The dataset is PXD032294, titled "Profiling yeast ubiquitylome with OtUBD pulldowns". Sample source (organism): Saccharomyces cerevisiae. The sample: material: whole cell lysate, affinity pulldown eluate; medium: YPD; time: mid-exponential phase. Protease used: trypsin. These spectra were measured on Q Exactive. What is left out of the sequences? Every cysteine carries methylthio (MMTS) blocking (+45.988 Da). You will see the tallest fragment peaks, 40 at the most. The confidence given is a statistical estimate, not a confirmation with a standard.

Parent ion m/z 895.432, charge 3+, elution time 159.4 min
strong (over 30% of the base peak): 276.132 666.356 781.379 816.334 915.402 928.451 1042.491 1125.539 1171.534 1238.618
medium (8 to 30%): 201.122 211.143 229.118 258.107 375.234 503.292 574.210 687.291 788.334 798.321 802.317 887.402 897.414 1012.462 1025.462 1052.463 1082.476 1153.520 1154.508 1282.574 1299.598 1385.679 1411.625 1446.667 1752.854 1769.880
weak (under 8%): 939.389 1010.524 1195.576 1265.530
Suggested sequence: IDICTSHVPLIFQENFDYQSLR - 0.99
PTMs: only the fixed ones
Molecular formula: C120H182N30O36S2
Cleavages seen: 14 of 21
Protein: Translation initiation factor eIF2B subunit epsilon (GCD6, P32501)
Residues: 235-256
Stretches of unproven order: I1-D2, I3-H7, S20-R22
Fragment annotation: 201.12 a2; 211.14 internal PL; 229.12 b2; 258.11 internal QE; 276.13 internal FQ; 375.23 y3; 503.29 y4; 666.36 y5; 781.38 y6; 798.32 b7-H2O; 816.33 b7; 887.40 a8; 915.40 b8; 928.45 y7; 1012.46 b9; 1025.46 y8-NH3; 1042.49 y8; 1125.54 b10; 1153.52 y9-H2O; 1154.51 y9-NH3; 1171.53 y9; 1238.62 b11; 1282.57 y10-NH3; 1299.60 y10; 1385.68 b12; 1446.67 y11; 1752.85 y14-NH3; 1769.88 y14